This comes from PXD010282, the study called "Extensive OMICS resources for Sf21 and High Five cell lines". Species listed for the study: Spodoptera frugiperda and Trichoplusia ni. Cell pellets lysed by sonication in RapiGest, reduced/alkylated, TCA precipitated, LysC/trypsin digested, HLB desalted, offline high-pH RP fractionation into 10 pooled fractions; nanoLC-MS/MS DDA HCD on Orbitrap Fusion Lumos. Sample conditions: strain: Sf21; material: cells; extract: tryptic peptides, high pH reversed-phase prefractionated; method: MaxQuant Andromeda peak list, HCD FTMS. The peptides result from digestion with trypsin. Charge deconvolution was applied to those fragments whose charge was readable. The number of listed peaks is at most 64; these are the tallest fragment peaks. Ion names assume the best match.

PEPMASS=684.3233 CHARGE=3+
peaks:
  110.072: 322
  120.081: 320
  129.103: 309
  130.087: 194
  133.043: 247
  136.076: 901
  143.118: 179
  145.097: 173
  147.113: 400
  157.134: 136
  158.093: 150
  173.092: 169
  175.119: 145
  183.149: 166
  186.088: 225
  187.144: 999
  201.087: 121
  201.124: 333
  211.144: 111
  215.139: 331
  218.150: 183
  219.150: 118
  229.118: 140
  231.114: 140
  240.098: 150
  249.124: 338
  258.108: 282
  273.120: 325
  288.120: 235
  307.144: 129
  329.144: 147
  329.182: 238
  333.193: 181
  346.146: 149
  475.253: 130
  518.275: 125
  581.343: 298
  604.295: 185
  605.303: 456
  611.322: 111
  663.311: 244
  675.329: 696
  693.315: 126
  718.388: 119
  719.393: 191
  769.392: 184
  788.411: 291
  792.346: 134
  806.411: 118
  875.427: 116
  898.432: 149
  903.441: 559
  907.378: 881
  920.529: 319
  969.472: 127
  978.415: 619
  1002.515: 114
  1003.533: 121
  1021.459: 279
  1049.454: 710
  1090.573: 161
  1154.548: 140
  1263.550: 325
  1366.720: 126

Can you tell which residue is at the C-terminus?
That is lysine (K).

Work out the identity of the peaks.
mz,ion
147.113,y1 +K
218.150,y2 +A
475.253,y4 +QE
604.295,y5 +E
675.329,y6 +A
788.411,y7 +I
903.441,y8 +D
1002.515,y9 +V
663.311,b5
792.346,b6 +E
907.378,b7 +D
978.415,b8 +A
1049.454,b9 +A
1263.550,b11 +VD
129.103,y1-H2O
130.087,y1-NH3
201.124,y2-NH3
329.182,y3-H2O
1021.459,a9
173.092,int. AE-CO
201.087,int. AE
229.118,int. VE
240.098,int. EQ-H2O
258.108,int. EQ
329.144,int. AEQ
136.076,Y immonium

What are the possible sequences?
#1 YRDVEEDAAVDIAEQEAK (prob. 99%)